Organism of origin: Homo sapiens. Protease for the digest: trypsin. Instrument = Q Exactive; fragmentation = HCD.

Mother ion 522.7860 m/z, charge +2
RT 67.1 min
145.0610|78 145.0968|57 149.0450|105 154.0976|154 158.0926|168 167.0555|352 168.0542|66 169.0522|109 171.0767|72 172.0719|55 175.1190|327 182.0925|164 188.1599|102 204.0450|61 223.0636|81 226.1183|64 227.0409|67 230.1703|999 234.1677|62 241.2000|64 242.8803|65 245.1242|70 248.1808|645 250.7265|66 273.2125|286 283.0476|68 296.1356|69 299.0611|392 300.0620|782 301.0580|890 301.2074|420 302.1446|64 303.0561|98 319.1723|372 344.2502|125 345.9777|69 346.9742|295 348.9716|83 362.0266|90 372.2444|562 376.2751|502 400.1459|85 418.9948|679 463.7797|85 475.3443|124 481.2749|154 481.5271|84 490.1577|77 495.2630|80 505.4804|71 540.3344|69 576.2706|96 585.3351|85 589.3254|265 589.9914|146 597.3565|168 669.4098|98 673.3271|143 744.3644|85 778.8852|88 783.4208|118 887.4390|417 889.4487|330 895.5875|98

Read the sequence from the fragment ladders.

Precursor at m/z 522.7860 and 2+, hence neutral mass 1043.557 Da.

The y series is read from the C-terminus and starts from water plus a proton (19.018):
y1 175.1190: +156.1012 = R
y3 319.1723: +144.0533 = a gap consistent with G + S
y? 576.2706: +257.0983 = a gap consistent with A + W, or C(+57.02) + P, or E + Q
y? 673.3271: +97.0565 = P
y? 744.3644: +71.0373 = A
Subtract the last y ion from the whole peptide (MH+): 300.20 = A with the terminal +229.16

b-ion series, N-terminus onward, starting at 1.007 (a proton):
b1 301.2074: +300.2001 = A with the terminal +229.16
b2 372.2444: +71.0370 = A
b4 540.3344: +168.0900 = a gap consistent with A + P
b5 597.3565: +57.0221 = G
b? 783.4208: +186.0643 = a gap consistent with W, or A + D, or E + G
Subtracting water and the last b ion from MH+: 243.13 = a gap consistent with R + S

Across the two ladders, b 540.3344 to the complement of y 576.2706: 71.03 = A
Across the two ladders, b 597.3565 to the complement of y 319.1723: 129.04 = E
Across the two ladders, b 783.4208 to the complement of y 319.1723: 57.02 = G
Across the two ladders, b 783.4208 to the complement of y 175.1190: 87.03 = S

Match = [+229.1629]-AAPAGEGSR, mass (calc.) = 1043.556 Da.

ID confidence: very strong, 99%
Fragment annotation: y1 (175.1190), y3 (319.1723), y6 (576.2706), y7 (673.3271), y8 (744.3644), b1 (301.2074), b2 (372.2444), b4 (540.3344), b5 (597.3565), b7 (783.4208), y1-NH3 (158.0926), y2-NH3 (245.1242), y3-NH3 (302.1446), a1 (273.2125), a2 (344.2502), int PAG (226.1183), intact tag (230.1703)